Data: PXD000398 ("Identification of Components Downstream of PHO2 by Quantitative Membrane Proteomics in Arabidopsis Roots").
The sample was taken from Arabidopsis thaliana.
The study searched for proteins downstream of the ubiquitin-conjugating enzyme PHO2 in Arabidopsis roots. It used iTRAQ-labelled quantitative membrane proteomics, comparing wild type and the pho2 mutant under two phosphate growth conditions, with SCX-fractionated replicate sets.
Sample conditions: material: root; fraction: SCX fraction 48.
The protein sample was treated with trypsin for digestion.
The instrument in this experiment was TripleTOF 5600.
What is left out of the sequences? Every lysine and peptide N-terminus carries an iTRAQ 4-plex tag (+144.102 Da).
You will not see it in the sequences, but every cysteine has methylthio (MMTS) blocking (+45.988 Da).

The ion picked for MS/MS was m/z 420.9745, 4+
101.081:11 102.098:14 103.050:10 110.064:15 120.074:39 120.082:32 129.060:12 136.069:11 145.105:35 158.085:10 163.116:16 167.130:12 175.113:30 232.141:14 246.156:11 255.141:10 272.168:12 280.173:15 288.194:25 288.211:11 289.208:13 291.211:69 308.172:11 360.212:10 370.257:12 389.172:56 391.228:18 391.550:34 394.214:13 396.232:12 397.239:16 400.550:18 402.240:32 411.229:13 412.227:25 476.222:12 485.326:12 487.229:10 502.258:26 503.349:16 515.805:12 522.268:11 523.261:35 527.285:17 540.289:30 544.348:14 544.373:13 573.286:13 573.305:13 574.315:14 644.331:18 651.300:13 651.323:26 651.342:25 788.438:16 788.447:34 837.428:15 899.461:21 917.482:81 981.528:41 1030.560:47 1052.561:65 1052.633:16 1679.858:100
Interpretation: YSQQLEEDKPR
P(correct): 0.99
PTMs: only the fixed ones
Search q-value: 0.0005
Neutral mass: 1679.869 Da
What each peak is: 272.168 [y2]; 544.373 [y3]; 788.438 [y5]; 917.482 [y6]; 1030.560 [y7]; 308.172 [b1]; 523.261 [b3]; 651.323 [b4]; 255.141 [y2-NH3]; 899.461 [y6-H2O]; 280.173 [a1]